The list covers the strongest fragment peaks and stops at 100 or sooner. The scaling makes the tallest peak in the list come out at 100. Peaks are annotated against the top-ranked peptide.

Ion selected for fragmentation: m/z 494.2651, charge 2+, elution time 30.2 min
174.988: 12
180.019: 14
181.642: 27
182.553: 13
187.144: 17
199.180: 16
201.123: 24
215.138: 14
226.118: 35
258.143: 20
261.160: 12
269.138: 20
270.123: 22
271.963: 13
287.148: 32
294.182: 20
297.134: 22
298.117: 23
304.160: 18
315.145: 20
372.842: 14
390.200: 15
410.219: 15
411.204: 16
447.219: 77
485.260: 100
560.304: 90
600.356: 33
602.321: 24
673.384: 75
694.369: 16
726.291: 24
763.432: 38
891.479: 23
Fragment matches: 390.200 is y(3) +NEK, 447.219 is y(4) +G, 560.304 is y(5) +L, 673.384 is y(6) +I, 315.145 is b(2) +QW, 258.143 is y(2)-H2O, 297.134 is b(2)-H2O, 298.117 is b(2)-NH3, 410.219 is b(3)-H2O, 411.204 is b(3)-NH3, 694.369 is b(6)-H2O, 287.148 is a(2), 485.260 is parent-H2O++
Hits:
#1 QWILGNEK | 99%
Cleavages seen: 4 of 7; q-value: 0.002; Protein match: Uncharacterized protein YGR266W (YGR266W, P53326); Measured neutral mass: 986.516 Da

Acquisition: Sample from Saccharomyces cerevisiae. Experimental condition: strain: BY4741; material: isolated vacuoles; genotype: wild type; time: stationary phase. Protease used: trypsin. The fragmentation method was HCD, and the measurements were made on Orbitrap Eclipse.